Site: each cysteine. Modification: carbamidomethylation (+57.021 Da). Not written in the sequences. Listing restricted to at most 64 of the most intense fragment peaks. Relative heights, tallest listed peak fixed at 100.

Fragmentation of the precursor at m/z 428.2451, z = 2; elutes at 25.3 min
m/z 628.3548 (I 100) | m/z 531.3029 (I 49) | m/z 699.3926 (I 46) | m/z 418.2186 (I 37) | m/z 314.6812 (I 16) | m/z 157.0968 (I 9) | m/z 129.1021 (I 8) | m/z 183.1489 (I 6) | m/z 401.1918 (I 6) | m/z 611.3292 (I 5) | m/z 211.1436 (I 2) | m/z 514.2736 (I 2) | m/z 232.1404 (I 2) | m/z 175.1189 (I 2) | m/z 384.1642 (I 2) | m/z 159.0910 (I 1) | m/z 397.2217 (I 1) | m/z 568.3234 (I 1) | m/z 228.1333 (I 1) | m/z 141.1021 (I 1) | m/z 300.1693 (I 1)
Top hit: GVAPLWGR
Match confidence: firm
Elemental formula: C40H62N12O9 | Calculated monoisotopic mass: 854.4763 Da | Bonds covered: 6 of 7 | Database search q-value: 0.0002 | Residues the ladder does not order: G1-V2
Annotated peaks:
m/z 628.3548 (I 100) = y5 | m/z 531.3029 (I 49) = y4 | m/z 699.3926 (I 46) = y6 | m/z 418.2186 (I 37) = y3 | m/z 314.6812 (I 16) = y5++ | m/z 157.0968 (I 9) = b2 | m/z 129.1021 (I 8) = a2 | m/z 183.1489 (I 6) = internal PL-CO | m/z 401.1918 (I 6) = y3-NH3 | m/z 611.3292 (I 5) = y5-NH3 | m/z 211.1436 (I 2) = internal PL | m/z 514.2736 (I 2) = y4-NH3 | m/z 232.1404 (I 2) = y2 | m/z 175.1189 (I 2) = y1 | m/z 384.1642 (I 2) = ? | m/z 159.0910 (I 1) = immonium W | m/z 397.2217 (I 1) = internal PLW | m/z 568.3234 (I 1) = ? | m/z 228.1333 (I 1) = b3 | m/z 141.1021 (I 1) = ? | m/z 300.1693 (I 1) = internal LW

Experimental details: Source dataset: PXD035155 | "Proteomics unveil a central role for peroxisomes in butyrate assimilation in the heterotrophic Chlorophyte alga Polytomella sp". The sample material stems from Polytomella sp. SAG 198.80. Conditions of this sample: strain: SAG 198.80; material: cells; medium: HAP medium with acetate (1 gC/L); time: exponential growth phase. Proteins were subjected to digestion with trypsin. Instrument for these spectra: Q Exactive HF.